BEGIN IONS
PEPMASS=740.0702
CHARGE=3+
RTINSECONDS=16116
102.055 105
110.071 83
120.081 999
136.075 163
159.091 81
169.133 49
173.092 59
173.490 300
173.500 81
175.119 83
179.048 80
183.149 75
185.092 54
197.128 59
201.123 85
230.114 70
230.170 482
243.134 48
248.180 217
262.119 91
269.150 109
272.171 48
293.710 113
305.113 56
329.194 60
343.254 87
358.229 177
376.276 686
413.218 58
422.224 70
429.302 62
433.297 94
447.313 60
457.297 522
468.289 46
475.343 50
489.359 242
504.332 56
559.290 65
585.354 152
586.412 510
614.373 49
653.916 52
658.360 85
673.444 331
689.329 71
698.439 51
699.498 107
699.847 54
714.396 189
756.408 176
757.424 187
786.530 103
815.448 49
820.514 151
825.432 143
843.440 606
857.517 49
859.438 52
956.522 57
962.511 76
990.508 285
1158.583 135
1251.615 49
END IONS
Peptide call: (tmt)-QVPSDSFFNFFSPLK(tmt) (firm)
PTMs: a TMT 6/10/11-plex tag on the N-terminus and a TMT 6/10/11-plex tag on K15
Chemical formula: C101[13C]8H158N20[15N]2O27
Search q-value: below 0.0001
Protein: Nucleosome assembly protein 1 like 4 (NAP1L4, A0A5G2QGC0)
Location: 279-293
Residues whose order the peaks leave open: P3-D5, F8-N9
Matched peaks: 120.081 imm(F), 376.276 y1, 843.440 b6, 457.297 b2, 586.412 y3, 230.170 whole tag, 673.444 y4, 990.508 b7, 489.359 y2, 358.229 b1, 756.408 b5, 820.514 y5, 825.432 b6-H2O, 293.710 y3(2+), 262.119 internal-FN, 962.511 a7, 429.302 a2, 197.128 internal-VP, 185.092 internal-PS, 815.448 a6, 1251.615 b9, 169.133 internal-VP-CO

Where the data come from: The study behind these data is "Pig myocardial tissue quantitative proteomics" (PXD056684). The sample material stems from Sus scrofa domesticus. The protease used was trypsin. The fragmentation method was HCD, and the measurements were made on Orbitrap Fusion.